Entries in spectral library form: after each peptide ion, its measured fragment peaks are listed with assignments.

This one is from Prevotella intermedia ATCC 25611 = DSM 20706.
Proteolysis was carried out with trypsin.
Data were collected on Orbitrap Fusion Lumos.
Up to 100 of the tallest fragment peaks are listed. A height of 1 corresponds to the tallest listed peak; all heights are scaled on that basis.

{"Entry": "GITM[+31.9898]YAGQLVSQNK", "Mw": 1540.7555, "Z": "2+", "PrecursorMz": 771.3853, "x": [129.102, 143.112, 143.118, 147.112, 157.097, 171.113, 175.119, 178.247, 186.087, 212.103, 216.098, 219.080, 226.119, 227.139, 228.135, 237.090, 244.129, 247.075, 254.150, 260.197, 261.156, 265.085, 269.123, 272.160, 282.112, 299.106, 299.171, 309.157, 327.101, 327.165, 354.176, 358.172, 370.208, 371.204, 372.188, 382.209, 389.215, 398.138, 398.239, 399.223, 410.138, 412.255, 417.180, 420.187, 423.199, 426.233, 426.972, 428.149, 435.191, 441.252, 443.262, 453.246, 455.160, 458.297, 459.218, 467.159, 469.278, 476.247, 476.283, 485.171, 494.297, 499.187, 511.325, 528.212, 535.794, 538.197, 543.387, 556.210, 557.306, 570.260, 575.316, 580.247, 609.335, 641.296, 651.282, 669.293, 684.263, 688.398, 708.402, 726.451, 752.326, 779.338, 797.350, 799.438, 816.457, 856.450, 873.479, 927.493, 944.516, 949.448, 967.449, 1048.503, 1070.584, 1072.564, 1090.550, 1107.578, 1184.456, 1253.581, 1270.612, 1371.659], "intensity": [0.108, 0.038, 0.416, 0.067, 0.090, 0.200, 0.046, 0.127, 0.034, 0.060, 0.061, 0.041, 0.058, 0.048, 0.062, 0.151, 0.053, 0.178, 0.132, 0.050, 0.274, 0.591, 0.055, 0.097, 0.039, 0.111, 0.151, 0.040, 0.102, 0.037, 0.034, 0.058, 0.054, 0.065, 0.099, 0.058, 0.108, 0.044, 0.078, 0.067, 0.040, 0.110, 0.157, 0.034, 0.042, 0.050, 0.035, 0.168, 0.072, 0.052, 0.037, 0.061, 0.035, 0.223, 0.054, 0.049, 0.057, 1.000, 0.044, 0.053, 0.066, 0.072, 0.077, 0.049, 0.044, 0.093, 0.051, 0.042, 0.039, 0.111, 0.284, 0.041, 0.042, 0.054, 0.064, 0.080, 0.044, 0.374, 0.060, 0.034, 0.039, 0.041, 0.048, 0.048, 0.088, 0.095, 0.705, 0.057, 0.650, 0.034, 0.046, 0.053, 0.267, 0.103, 0.036, 0.462, 0.038, 0.044, 0.187, 0.120], "annotation": ["y1-H2O+", "", "a2+", "y1+", "", "b2+", "", "", "internal GQ", "", "internal SQ", "", "", "", "", "internal TM[+31.9898]-CO", "y2-NH3+", "internal TM[+31.9898]-H2O", "b3-H2O+", "", "y2+", "internal TM[+31.9898]", "", "b3+", "", "internal M[+31.9898]Y-CO", "internal GQL", "", "internal M[+31.9898]Y", "", "", "", "internal AGQL", "y3-H2O+", "y3-NH3+", "", "y3+", "internal M[+31.9898]YA", "internal GQLV", "", "internal TM[+31.9898]Y-H2O", "", "b4-H2O+", "internal YAGQ", "", "", "", "internal TM[+31.9898]Y", "b4+", "", "", "", "internal M[+31.9898]YAG", "", "y4-NH3+", "", "", "y4+", "", "", "", "internal TM[+31.9898]YA", "", "", "", "", "", "", "y5-H2O+", "", "y5+", "b5-H2O+", "", "a6+", "b6-H2O+", "b6+", "", "y6+", "", "", "", "", "", "y7-NH3+", "y7+", "y8-NH3+", "y8+", "y9-NH3+", "y9+", "b9-H2O+", "b9+", "", "", "", "y10-NH3+", "y10+", "", "y11-NH3+", "y11+", "y12+"]}
Match confidence: 90%

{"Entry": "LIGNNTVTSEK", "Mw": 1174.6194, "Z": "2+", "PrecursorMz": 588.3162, "x": [84.081, 86.094, 86.096, 110.071, 120.081, 129.098, 129.102, 130.086, 136.076, 146.404, 147.113, 171.113, 172.072, 175.119, 178.245, 186.087, 187.108, 199.072, 199.181, 204.966, 227.176, 235.107, 240.135, 249.160, 256.034, 258.145, 277.155, 284.198, 310.176, 327.909, 329.863, 335.136, 363.188, 387.164, 399.199, 399.699, 446.230, 449.236, 457.718, 458.240, 464.236, 468.219, 485.737, 486.232, 497.230, 531.289, 531.777, 532.283, 536.767, 563.304, 569.266, 598.787, 660.332, 661.335, 664.353, 754.317, 761.374, 778.396, 788.358, 797.389, 798.391, 798.470, 841.355, 857.388, 875.401, 887.413, 892.437, 897.464, 931.446, 932.437, 934.446, 949.459, 1062.544], "intensity": [0.028, 0.018, 0.281, 0.028, 0.023, 0.011, 0.146, 0.025, 0.036, 0.010, 0.055, 0.031, 0.020, 0.038, 0.044, 0.016, 0.038, 0.012, 0.782, 0.011, 0.152, 0.014, 0.016, 0.023, 0.012, 0.014, 0.032, 0.012, 0.013, 0.012, 0.011, 0.022, 0.063, 0.016, 0.046, 0.056, 0.011, 0.040, 0.018, 0.014, 0.167, 0.024, 0.024, 0.016, 0.013, 0.022, 0.033, 0.036, 0.019, 0.060, 0.019, 0.012, 0.031, 0.041, 0.068, 0.015, 0.026, 0.073, 0.013, 0.027, 0.065, 0.017, 0.019, 0.012, 0.025, 0.032, 0.061, 0.023, 0.063, 0.094, 0.031, 1.000, 0.084], "annotation": ["imm. K-NH3", "", "imm. L/I", "", "", "", "y1-H2O+", "y1-NH3+", "", "", "y1+", "internal IG", "internal GN", "", "", "", "", "", "a2+", "", "b2+", "", "", "", "", "y2-H2O+", "", "b3+", "", "", "", "", "y3+", "internal GNNT", "internal IGNN", "", "y4-H2O+", "", "", "", "y4+", "", "", "", "", "", "y10++", "y10++ 13C", "", "y5+", "", "", "", "", "y6+", "", "y7-NH3+", "y7+", "", "", "", "", "", "", "", "", "y8+", "", "y9-H2O+", "y9-NH3+", "", "y9+", "y10+"]}
Match confidence: 99%